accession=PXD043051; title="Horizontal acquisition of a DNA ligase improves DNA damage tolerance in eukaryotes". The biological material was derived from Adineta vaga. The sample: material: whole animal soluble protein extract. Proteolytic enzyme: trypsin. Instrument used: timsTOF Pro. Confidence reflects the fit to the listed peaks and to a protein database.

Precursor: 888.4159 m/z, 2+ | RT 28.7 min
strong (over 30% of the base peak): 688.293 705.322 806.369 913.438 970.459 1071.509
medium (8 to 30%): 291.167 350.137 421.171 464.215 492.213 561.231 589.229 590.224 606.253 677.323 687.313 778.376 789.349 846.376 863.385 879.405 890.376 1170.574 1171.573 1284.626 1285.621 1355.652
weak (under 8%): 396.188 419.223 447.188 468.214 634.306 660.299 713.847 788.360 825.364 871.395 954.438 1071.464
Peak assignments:
- y3+, 291.17
- y4+, 419.22
- y10+, 913.44
- y11+, 970.46
- y12+, 1071.51
- y13+, 1170.57
- y14+, 1284.63
- y15+, 1355.65
- y16++, 713.85
- y17++, 778.38
- b3+, 350.14
- b4+, 421.17
- b5+, 492.21
- b6+, 606.25
- b7+, 705.32
- b8+, 806.37
- b9+, 863.39
- y14-NH3++, 634.31
- b6-NH3+, 589.23
- b7-H2O+, 687.31
- b7-NH3+, 688.29
- b8-H2O+, 788.36
- b8-NH3+, 789.35
- b9-NH3+, 846.38
- a5+, 464.22
- a7+, 677.32
- precursor-H2O++, 879.41
- y13+ 13C, 1171.57
Rank 1: GYEAANVTGPN(-nh3)GGSVQGSK
Confidence: about even
Also possible: GYEAANVTGPNGGSVQ(-nh3)GSK - less likely
Positional isomers that this scan does not fully resolve.